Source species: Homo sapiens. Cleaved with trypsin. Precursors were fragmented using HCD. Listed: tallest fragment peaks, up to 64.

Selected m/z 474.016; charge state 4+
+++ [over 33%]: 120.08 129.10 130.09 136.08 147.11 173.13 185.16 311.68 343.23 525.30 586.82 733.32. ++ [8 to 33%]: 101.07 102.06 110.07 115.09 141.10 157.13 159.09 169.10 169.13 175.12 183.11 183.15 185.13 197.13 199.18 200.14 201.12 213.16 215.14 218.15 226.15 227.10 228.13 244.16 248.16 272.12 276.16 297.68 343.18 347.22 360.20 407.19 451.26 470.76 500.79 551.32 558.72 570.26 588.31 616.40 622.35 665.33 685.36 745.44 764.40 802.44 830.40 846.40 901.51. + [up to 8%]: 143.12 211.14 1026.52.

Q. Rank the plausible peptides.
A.
1. APKVEPVGDVVSTRDPVK, probability 0.99

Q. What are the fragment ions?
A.
102.06	immonium E
129.10	y1-H2O
130.09	y1-NH3
141.10	a2
147.11	y1
169.10	b2
272.12	internal-VGD
311.68	b6^2+
343.23	y3
451.26	y8^2+
500.79	y9^2+
525.30	b5
551.32	internal-PKVEP
586.82	y11^2+
622.35	b6
802.44	y7
901.51	y8

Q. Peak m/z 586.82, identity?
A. Identity of m/z 586.82: y11^2+ - the last 11 residues (GDVVSTRDPVK), charge 2+.

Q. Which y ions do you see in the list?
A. y1, y3, y7, y8, y9 and y11.

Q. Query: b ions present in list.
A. b2, b5 and b6.

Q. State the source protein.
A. Proliferation marker protein Ki-67 (MKI67, P46013), residues 2965 to 2982.